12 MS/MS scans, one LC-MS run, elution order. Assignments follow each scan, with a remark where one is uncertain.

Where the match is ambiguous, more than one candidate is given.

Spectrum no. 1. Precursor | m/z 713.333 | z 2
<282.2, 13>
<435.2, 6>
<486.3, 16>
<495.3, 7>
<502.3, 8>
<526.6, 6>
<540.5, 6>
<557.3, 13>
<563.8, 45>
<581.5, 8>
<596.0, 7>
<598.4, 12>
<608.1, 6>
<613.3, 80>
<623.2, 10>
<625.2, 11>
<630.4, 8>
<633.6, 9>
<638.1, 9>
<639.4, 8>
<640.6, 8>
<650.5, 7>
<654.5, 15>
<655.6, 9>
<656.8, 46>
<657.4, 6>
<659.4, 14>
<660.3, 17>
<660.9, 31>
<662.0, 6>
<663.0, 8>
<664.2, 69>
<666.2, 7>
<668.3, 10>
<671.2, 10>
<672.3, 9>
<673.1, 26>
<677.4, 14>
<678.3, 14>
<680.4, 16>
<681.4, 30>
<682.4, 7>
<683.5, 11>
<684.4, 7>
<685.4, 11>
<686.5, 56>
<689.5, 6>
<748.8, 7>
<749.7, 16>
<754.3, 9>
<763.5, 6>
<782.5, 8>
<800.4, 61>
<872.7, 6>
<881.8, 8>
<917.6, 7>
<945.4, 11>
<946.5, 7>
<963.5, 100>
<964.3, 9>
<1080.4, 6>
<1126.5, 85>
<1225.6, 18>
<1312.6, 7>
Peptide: ISVYYNEASS(+27.99)HK - 0.45; ISVYYNEAS(+27.99)SHK - 0.45
The peaks do not settle the modification site.
Organism: Mus musculus
Peak assignments (best match):
mz,ion
963.5,y(8)
1126.5,y(9)
613.3,y(10)^2+
800.4,y(7)
686.5,y(6)
656.8,y(11)^2+
563.8,y(9)^2+
1225.6,y(10)
486.3,y(4)
282.2,b(3)-H2O
557.3,y(5)
598.4,a(5)
945.4,y(8)-H2O
668.3,y(6)-H2O
964.3,y(8) isotope
782.5,y(7)-H2O
1312.6,y(11)
435.2,a(4)

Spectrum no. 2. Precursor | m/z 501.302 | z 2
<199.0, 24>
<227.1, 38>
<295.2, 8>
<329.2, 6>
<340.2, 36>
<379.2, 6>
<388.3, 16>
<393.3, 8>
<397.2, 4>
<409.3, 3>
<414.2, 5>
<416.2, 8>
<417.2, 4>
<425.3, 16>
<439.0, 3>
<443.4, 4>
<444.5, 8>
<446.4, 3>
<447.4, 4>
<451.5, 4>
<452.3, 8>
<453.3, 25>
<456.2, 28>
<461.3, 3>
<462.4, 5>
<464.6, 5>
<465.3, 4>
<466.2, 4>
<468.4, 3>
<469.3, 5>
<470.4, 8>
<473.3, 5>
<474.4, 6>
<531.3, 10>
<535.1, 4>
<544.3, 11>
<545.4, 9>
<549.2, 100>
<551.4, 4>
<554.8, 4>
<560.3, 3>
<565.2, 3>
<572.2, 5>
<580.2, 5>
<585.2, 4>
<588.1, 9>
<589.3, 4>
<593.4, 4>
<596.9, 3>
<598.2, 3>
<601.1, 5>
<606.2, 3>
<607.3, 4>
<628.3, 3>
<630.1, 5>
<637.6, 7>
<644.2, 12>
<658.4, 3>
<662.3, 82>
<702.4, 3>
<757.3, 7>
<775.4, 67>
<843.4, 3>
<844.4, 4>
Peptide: LLIIGTTS(+27.99)R - 0.50; LLIIGTT(+27.99)SR - 0.30; LLIIGT(+27.99)TSR - 0.05; something else - 0.15
The peaks do not settle the modification site.
Peak assignments (best match):
mz,ion
549.2,y(5)
662.3,y(6)
775.4,y(7)
227.1,b(2)
340.2,b(3)
453.3,b(4)
199.0,a(2)
425.3,a(4)
388.3,y(7)^2+
644.2,y(6)-H2O
531.3,y(5)-H2O
757.3,y(7)-H2O
593.4,b(6)-H2O

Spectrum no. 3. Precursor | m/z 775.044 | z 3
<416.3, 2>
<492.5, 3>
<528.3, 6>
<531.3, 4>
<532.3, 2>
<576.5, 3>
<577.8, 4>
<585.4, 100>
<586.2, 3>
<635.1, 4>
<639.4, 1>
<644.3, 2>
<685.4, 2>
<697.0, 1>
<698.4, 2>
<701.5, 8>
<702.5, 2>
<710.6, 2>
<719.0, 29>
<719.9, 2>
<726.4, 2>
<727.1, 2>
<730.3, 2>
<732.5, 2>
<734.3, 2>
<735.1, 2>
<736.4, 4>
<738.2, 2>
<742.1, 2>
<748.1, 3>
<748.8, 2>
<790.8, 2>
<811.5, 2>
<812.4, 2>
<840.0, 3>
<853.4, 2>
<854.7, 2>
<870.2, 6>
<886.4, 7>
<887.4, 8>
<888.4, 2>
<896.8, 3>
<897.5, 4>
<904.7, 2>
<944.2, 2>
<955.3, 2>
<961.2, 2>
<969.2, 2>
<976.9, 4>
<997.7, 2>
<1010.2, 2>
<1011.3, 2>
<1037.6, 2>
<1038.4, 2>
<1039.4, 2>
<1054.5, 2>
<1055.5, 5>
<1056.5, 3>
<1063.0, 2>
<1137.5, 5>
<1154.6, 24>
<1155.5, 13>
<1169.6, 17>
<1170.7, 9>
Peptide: GNAGDC(+71.04)LANPAVPWGQGIDIQR - 0.30; something else - 0.70
Peak assignments:
mz,ion
585.4,y(10)^2+
719.0,y(13)^2+
1154.6,b(12)
1169.6,y(10)
1155.5,b(12) isotope
1170.7,y(10) isotope
701.5,y(6)
887.4,b(9)
886.4,y(8)
528.3,b(11)^2+
1055.5,b(11)
531.3,y(4)
577.8,b(12)^2+
635.1,y(11)^2+
1056.5,b(11) isotope
748.1,b(15)^2+
888.4,b(9) isotope
416.3,y(3)
702.5,y(6) isotope

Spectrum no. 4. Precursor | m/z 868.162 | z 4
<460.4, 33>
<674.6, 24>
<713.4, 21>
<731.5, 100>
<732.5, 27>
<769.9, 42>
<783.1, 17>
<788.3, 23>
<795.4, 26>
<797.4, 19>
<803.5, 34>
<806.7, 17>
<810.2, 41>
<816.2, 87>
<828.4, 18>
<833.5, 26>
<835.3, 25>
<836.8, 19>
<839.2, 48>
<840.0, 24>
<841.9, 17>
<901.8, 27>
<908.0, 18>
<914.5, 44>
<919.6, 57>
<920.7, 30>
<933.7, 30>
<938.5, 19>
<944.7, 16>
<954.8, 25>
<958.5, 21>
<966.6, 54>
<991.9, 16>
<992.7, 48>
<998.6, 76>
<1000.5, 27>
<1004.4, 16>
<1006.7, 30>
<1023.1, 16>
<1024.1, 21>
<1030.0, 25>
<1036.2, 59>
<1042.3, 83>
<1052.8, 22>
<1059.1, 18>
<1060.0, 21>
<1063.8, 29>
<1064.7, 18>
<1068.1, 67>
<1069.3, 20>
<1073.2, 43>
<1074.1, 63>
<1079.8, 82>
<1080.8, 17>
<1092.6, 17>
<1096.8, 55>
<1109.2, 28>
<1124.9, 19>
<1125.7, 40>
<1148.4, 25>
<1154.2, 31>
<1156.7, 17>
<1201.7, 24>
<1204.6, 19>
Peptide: not identified

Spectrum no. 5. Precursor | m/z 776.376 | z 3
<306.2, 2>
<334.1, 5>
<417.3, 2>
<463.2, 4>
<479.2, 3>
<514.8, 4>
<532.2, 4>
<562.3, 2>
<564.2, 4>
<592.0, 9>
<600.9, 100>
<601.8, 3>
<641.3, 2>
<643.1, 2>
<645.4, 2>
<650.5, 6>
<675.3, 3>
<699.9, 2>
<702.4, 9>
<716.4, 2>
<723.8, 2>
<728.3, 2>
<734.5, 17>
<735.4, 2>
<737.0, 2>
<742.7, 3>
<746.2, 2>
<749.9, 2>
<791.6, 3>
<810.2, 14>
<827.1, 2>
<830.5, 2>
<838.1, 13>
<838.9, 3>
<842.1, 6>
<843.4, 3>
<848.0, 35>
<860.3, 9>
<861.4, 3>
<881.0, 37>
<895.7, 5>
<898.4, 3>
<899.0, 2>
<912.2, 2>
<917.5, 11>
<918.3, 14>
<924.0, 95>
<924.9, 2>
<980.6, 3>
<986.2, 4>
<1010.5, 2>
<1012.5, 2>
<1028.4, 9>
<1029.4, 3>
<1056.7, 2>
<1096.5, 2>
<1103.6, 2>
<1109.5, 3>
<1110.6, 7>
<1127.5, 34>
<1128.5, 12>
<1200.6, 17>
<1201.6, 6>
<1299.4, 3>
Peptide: no peptide assigned

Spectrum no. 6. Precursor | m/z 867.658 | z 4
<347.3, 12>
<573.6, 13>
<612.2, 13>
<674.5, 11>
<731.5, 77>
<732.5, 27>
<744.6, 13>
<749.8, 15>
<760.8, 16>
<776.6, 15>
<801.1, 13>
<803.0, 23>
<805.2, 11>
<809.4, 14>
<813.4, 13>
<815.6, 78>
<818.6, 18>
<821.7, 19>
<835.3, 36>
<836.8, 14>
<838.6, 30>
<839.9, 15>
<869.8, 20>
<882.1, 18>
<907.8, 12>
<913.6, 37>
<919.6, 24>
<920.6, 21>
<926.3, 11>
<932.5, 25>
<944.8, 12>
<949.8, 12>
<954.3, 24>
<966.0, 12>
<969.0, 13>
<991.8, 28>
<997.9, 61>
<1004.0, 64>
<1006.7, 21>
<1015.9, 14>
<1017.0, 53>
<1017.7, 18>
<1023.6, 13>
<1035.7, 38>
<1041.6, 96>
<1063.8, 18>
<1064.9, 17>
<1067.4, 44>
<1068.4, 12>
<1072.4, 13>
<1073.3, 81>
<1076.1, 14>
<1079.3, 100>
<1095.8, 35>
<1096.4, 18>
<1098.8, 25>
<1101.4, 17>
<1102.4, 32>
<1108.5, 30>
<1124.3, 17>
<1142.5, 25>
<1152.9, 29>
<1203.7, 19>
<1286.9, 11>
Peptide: KEAESC(+57.02)DC(+57.02)LQGFQLT(+27.99)HSLGGGTGSGMGTLLISK - 0.10; KEAES(+27.99)C(+57.02)DC(+57.02)LQGFQLTHSLGGGTGSGMGTLLISK - 0.10; (+27.99)-KEAESC(+57.02)DC(+57.02)LQGFQLTHSLGGGTGSGMGTLLISK - 0.10; something else - 0.70
The peaks do not settle the modification site.
Peak assignments (best match):
mz,ion
731.5,y(7)
1067.4,b(18)^2+
1095.8,y(22)^2+ or b(19)^2+
1152.9,b(21)^2+
732.5,y(7) isotope
919.6,y(9)
1006.7,y(10)
1124.3,y(23)^2+ or b(20)^2+
749.8,b(20)^3+ or y(23)^3+
836.8,y(18)^2+
573.6,y(5)
347.3,y(3)
966.0,b(28)^3+
674.5,y(6)

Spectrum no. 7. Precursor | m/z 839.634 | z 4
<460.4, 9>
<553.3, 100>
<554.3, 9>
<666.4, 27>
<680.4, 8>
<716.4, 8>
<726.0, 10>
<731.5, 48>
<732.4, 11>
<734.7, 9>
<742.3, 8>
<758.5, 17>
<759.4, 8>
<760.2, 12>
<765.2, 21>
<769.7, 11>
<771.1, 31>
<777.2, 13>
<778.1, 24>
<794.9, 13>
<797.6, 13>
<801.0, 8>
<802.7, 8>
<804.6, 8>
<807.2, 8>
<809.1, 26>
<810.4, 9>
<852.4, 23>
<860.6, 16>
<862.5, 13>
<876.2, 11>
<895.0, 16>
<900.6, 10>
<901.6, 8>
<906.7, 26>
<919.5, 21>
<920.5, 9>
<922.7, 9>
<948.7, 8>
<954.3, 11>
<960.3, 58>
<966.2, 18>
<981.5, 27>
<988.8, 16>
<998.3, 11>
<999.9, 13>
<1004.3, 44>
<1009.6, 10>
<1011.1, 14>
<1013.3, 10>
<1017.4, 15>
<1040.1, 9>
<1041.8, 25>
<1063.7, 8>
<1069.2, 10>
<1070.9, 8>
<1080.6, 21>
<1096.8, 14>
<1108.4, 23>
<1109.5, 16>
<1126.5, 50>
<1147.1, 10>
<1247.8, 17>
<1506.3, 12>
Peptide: ESESC(+57.02)DC(+57.02)LQGFQLTHS(+27.99)LGGGTGSGMGTLLISK - 0.20; ESESC(+57.02)DC(+57.02)LQGFQLT(+27.99)HSLGGGTGSGMGTLLISK - 0.10; something else - 0.70
The peaks do not settle the modification site.
Peak assignments (best match):
mz,ion
731.5,y(7)
1004.3,y(29)^3+
981.5,b(8)
919.5,y(9)
1247.8,b(24)^2+
1096.8,b(20)^2+
1011.1,b(17)^2+
862.5,y(8)
732.4,y(7) isotope
1147.1,b(21)^2+
920.5,y(9) isotope
460.4,y(4)
1063.7,y(11)
680.4,a(6)

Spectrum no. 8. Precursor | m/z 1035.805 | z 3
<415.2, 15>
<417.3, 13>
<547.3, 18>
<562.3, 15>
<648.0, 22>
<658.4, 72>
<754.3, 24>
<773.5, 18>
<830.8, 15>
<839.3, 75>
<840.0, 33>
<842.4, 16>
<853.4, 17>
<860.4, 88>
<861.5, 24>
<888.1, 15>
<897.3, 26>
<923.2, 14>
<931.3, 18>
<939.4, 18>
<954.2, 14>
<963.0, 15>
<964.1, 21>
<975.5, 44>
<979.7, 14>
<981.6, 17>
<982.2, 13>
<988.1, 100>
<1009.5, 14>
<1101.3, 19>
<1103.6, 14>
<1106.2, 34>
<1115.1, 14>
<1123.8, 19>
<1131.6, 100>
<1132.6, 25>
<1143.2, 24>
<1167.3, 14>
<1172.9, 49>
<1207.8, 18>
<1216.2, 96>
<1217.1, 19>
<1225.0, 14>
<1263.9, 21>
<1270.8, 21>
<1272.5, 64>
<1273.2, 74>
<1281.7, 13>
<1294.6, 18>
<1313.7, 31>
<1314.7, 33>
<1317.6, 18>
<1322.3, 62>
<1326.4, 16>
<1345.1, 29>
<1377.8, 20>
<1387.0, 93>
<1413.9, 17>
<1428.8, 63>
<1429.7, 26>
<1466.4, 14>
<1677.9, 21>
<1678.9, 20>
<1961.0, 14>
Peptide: FWEVISDEHGIDPS(+27.99)GNYVGDSDLQLER - 0.85; something else - 0.15
Modifications: formylation on S14 | Organism: Mus musculus
Peak assignments:
mz,ion
1131.6,y(10)
988.1,b(17)^2+
1216.2,y(22)^2+
1387.0,y(25)^2+
860.4,y(7)
839.3,y(15)^2+
658.4,y(5)
1272.5,y(23)^2+
1428.8,b(12)
1322.3,y(24)^2+
1172.9,y(21)^2+
975.5,y(8)
1106.2,y(20)-H2O^2+
1313.7,b(11)
1345.1,b(24)^2+
897.3,y(16)^2+ or b(16)-H2O^2+
1429.7,b(12) isotope
1132.6,y(10) isotope
754.3,b(13)-H2O^2+
861.5,y(7) isotope
648.0,y(11)^2+
1677.9,y(15)
1678.9,y(15) isotope
1377.8,y(25)-H2O^2+
1123.8,b(20)^2+
1294.6,y(11)
773.5,y(6)
842.4,y(7)-H2O
562.3,b(4)
888.1,y(16)-H2O^2+
1167.3,b(21)^2+
1466.4,b(26)^2+
417.3,y(3)
982.2,y(18)^2+

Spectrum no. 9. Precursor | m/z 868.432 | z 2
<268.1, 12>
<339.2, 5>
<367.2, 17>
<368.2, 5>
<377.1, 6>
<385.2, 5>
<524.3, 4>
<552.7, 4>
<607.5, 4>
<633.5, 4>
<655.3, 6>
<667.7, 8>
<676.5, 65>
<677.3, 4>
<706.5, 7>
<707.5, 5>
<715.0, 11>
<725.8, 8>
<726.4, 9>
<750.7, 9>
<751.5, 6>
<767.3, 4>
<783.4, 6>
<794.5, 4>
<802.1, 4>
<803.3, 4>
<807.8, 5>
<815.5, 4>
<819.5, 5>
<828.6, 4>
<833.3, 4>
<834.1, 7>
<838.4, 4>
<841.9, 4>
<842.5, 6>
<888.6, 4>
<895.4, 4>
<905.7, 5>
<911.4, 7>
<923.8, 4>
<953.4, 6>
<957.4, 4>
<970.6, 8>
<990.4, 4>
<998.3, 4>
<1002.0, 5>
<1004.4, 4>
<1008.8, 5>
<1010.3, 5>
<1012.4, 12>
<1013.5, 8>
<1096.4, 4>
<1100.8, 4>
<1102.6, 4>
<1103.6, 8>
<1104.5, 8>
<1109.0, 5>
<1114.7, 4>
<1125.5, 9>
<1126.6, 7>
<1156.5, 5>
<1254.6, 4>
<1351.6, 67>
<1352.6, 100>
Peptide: ALTVPELTQQMFDS(+27.99)K - 0.85; something else - 0.15
Modifications: formylation on S14
Peak assignments:
mz,ion
1351.6,y(11)
676.5,y(11)^2+
367.2,b(4)-H2O
1012.4,y(8)
268.1,b(3)-H2O
1125.5,y(9)
725.8,y(12)^2+
1013.5,y(8) isotope
911.4,y(7)
1126.6,y(9) isotope
783.4,y(6)
377.1,y(3)
655.3,y(5)
385.2,b(4)
524.3,y(4)
1254.6,y(10)

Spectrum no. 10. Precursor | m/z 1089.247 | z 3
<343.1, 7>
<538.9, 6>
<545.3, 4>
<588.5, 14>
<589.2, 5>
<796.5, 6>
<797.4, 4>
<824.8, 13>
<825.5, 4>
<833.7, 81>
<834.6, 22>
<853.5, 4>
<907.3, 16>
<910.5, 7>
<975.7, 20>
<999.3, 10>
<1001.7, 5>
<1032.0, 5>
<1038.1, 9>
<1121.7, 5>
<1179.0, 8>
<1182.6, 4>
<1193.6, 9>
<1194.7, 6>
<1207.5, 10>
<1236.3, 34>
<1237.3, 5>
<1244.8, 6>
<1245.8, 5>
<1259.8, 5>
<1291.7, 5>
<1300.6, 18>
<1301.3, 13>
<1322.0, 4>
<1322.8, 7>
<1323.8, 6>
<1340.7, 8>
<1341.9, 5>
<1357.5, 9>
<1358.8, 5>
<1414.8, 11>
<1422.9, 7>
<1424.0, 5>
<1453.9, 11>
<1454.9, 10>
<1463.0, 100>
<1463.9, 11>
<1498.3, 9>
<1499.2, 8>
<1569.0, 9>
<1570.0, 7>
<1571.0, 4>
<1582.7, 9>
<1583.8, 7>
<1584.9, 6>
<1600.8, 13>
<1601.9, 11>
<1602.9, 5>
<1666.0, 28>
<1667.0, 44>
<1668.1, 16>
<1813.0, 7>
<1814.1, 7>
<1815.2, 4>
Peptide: C(+71.04)PAPNLEGGPSVFIFPPNIKDVLMISLTPK - 0.70; something else - 0.30
Peak assignments:
mz,ion
833.7,y(15)^2+
1666.0,y(15)
975.7,y(27)^3+
1300.6,y(24)^2+
907.3,y(16)^2+
1600.8,b(15)
1601.9,b(15) isotope
1207.5,y(22)^2+
999.3,y(28)^3+
1569.0,y(14)
1193.6,b(12)
1179.0,y(21)^2+
1340.7,b(13)
1570.0,y(14) isotope
910.5,b(9)
1322.8,b(13)-H2O
343.1,b(3)
1814.1,y(16) isotope
1813.0,y(16)
796.5,b(7)
1244.8,y(11)
1194.7,b(12) isotope
1323.8,b(13)-H2O isotope
1001.7,y(9)
1245.8,y(11) isotope
1182.6,b(22)^2+
545.3,y(5)
853.5,b(8)

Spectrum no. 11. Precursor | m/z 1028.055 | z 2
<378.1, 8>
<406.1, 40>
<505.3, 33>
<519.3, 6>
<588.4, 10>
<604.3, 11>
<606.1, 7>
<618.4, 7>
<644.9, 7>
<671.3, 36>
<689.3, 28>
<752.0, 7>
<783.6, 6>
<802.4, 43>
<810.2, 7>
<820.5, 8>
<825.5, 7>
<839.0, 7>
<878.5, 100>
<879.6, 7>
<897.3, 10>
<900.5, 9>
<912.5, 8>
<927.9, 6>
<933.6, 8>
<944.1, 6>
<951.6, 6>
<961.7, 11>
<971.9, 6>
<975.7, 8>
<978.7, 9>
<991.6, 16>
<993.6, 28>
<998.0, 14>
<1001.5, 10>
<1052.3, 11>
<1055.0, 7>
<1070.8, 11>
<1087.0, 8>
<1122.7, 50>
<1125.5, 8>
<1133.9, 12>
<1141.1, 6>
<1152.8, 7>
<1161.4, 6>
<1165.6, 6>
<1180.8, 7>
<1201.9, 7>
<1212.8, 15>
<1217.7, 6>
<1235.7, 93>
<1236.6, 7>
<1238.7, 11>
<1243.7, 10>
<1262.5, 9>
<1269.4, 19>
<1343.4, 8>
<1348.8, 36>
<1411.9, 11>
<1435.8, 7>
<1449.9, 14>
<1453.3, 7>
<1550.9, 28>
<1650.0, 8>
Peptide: (+27.99)-TYIVTTILEDPYVMLKK - 0.70; T(+27.99)YIVTTILEDPYVMLKK - 0.15
The peaks do not settle the modification site.
Peak assignments (best match):
mz,ion
878.5,y(7)
1235.7,y(10)
1122.7,y(9)
802.4,b(7)-H2O
406.1,b(3)
1348.8,y(11)
505.3,b(4)
993.6,y(8)
1550.9,y(13)
689.3,b(6)-H2O
1449.9,y(12)
588.4,b(5)-H2O
1650.0,y(14)
933.6,b(8)
820.5,b(7)
378.1,a(3)
618.4,y(5)
825.5,y(14)^2+
879.6,y(7) isotope
1236.6,y(10) isotope
1217.7,y(10)-H2O
519.3,y(4)

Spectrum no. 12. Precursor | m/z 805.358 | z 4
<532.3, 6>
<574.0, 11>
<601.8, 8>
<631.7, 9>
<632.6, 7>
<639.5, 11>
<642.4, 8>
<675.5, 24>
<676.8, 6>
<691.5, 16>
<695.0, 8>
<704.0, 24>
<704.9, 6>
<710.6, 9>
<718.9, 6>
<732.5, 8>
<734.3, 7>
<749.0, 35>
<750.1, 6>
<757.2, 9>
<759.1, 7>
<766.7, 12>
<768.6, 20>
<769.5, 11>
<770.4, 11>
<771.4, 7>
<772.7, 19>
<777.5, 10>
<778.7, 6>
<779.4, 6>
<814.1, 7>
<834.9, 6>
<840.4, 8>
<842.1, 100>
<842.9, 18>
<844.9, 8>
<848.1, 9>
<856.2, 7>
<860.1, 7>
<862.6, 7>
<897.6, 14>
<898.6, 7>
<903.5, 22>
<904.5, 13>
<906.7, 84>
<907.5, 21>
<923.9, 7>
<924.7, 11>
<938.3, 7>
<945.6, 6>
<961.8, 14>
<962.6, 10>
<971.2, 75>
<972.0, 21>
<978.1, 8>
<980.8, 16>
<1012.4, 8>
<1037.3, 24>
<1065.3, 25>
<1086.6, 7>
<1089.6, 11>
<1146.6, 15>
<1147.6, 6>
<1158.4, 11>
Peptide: AFVHWYVGEGMEEGEFSEAREDMAALEK via the M+1 peak - 0.85; something else - 0.15
Modifications: none
Peak assignments:
mz,ion
842.1,y(15)^2+
906.7,y(16)^2+ or y(8)
971.2,y(17)^2+
749.0,y(13)^2+
1065.3,y(19)^2+
704.0,b(12)^2+
675.5,y(12)^2+
903.5,b(7)
768.6,b(13)^2+
772.7,y(21)^3+
1146.6,b(10)
904.5,b(7) isotope
639.5,b(11)^2+
1158.4,y(21)^2+
574.0,b(10)^2+
1089.6,b(9)
777.5,y(7)
710.6,y(19)^3+
1147.6,b(10) isotope

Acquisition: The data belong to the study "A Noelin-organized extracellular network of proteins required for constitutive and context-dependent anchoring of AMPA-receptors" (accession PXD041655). Species listed for the study: Mus musculus and Rattus norvegicus. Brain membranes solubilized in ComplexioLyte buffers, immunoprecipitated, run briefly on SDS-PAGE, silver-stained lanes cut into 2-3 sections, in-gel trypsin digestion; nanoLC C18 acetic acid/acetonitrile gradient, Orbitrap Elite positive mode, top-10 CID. Experimental condition: method: Orbitrap Elite, nanoLC-MS/MS, CID top-10, positive; genotype: Noelin-1/2/3 triple knockout; treatment: affinity purification with anti-GluA1-4 antibody mix. Digestion of the proteins employed trypsin. Precursors were fragmented using CID. MS2 resolution: low (0.5 m/z tolerance).